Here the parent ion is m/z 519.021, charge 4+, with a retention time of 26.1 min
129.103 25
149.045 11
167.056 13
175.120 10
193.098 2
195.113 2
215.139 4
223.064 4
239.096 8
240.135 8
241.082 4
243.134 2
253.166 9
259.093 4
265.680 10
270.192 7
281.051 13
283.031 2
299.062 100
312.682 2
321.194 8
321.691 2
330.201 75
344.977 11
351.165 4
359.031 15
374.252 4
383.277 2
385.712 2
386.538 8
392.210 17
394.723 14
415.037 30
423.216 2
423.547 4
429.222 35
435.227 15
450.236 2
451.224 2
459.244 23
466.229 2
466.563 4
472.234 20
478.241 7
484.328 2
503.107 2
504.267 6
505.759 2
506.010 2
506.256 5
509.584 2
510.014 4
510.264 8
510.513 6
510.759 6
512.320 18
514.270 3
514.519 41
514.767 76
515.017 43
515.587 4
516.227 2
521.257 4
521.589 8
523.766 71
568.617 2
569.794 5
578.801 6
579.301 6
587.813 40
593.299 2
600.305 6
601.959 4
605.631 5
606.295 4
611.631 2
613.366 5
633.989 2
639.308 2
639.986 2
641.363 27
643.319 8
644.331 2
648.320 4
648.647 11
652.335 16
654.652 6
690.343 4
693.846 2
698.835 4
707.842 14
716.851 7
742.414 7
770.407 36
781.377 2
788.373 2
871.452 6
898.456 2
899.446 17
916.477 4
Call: LRLEEEQ(deam)KEEEERKAR [99%]
Elemental formula: C85H145N27O33 | Calculated monoisotopic mass: 2072.0498 Da | Backbone bonds with an ion: 13 of 15 | Protein: DDRGK domain-containing protein 1 (DDRGK1, Q96HY6) | Position in protein: 163-178 | Order taken from the database: L1-R2, K14-A15
Annotation:
y(1): 175.120
int. LE-CO: 215.139
int. EE-H2O: 241.082
int. LE: 243.134
b(2)-NH3: 253.166
int. EE: 259.093
y(4)^2+: 265.680
b(2): 270.192
y(5)-H2O^2+: 321.194
y(5)-NH3^2+: 321.691
y(5)^2+: 330.201
y(3): 374.252
b(3): 383.277
b(6)^2+: 385.712
y(9)^3+: 392.210
y(6)^2+: 394.723
y(10)^3+: 435.227
y(7)-H2O^2+: 450.236
y(7)^2+: 459.244
b(11)^3+: 472.234
y(11)^3+: 478.241
a(4): 484.328
b(8)-NH3^2+: 505.759
b(4): 512.320
b(8)^2+: 514.270
p-H2O^4+: 514.519
p-NH3^4+: 514.767
p-NH3^4+ isotope: 515.017
y(12)^3+: 521.257
y(12)^3+ isotope: 521.589
y(8)^2+: 523.766
b(9)-H2O^2+: 569.794
b(9)^2+: 578.801
y(9)-NH3^2+: 579.301
y(9)^2+: 587.813
y(14)^3+: 601.959
a(5): 613.366
b(5): 641.363
b(10)^2+: 643.319
y(10)^2+: 652.335
b(11)-H2O^2+: 698.835
b(11)^2+: 707.842
y(11)^2+: 716.851
a(6): 742.414
b(6): 770.407
y(12)^2+: 781.377
a(7): 871.452
b(7): 899.446

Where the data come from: Sample: Homo sapiens. Digestion of the proteins employed trypsin. Acquired with HCD fragmentation.